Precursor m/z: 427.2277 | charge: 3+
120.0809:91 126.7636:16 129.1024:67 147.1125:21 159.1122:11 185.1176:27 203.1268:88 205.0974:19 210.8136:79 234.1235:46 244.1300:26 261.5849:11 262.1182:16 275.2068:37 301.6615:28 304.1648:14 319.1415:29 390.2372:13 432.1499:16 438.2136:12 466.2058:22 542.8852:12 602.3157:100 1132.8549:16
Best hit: NFGFVIPDDKK
Match confidence: near certain
Other possibilities: none close
Molecular formula: C60H90N14O17
Monoisotopic mass: 1278.6608 Da
Mass error: +0.3 ppm
Protein: Ribonuclease R (rnr, O32231)
Observed mass: 1278.661 Da
Fragment matches: 120.0809 = imm. F, 129.1024 = y1-H2O, 147.1125 = y1, 205.0974 = internal FG, 234.1235 = a2, 244.1300 = y4-H2O²⁺, 262.1182 = b2, 275.2068 = y2, 301.6615 = y5²⁺, 304.1648 = internal GFV, 319.1415 = b3, 390.2372 = y3, 438.2136 = a4, 466.2058 = b4, 602.3157 = y5

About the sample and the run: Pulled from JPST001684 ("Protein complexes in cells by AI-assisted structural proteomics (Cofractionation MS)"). The origin of the sample is Bacillus subtilis subsp. subtilis str. 168. The sample: strain: 168. Digestion was done with trypsin. Spectra were acquired on Q Exactive.